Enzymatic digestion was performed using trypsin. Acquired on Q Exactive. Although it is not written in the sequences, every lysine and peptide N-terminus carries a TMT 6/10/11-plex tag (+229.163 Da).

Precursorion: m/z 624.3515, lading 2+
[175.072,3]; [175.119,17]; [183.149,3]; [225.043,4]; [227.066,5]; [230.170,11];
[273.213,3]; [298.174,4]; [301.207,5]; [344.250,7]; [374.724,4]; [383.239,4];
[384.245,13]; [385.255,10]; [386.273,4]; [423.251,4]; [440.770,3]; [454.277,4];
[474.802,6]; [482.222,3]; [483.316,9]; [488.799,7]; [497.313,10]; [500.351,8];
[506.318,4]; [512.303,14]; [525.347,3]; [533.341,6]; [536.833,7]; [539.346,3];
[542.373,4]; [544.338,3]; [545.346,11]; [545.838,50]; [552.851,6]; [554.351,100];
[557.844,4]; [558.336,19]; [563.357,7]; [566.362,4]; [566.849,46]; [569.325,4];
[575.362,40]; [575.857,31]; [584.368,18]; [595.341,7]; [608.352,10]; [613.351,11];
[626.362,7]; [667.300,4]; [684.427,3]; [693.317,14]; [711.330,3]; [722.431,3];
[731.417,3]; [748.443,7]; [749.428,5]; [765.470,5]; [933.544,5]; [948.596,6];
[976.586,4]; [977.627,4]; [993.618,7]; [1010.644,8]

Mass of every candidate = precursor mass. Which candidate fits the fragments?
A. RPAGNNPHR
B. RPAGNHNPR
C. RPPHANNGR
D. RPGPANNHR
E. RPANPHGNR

Answer: E
Counting the matched b and y ions gives 4 for A, 4 for B, 3 for C, 3 for D and 6 for E.

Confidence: 0.90
Peak assignments: 175.119 y1, 230.170 cleaved tag, 374.724 b5-NH3(2+), 383.239 b5(2+), 386.273 b1, 483.316 b2, 554.351 b3, 748.443 b5-NH3, 765.470 b5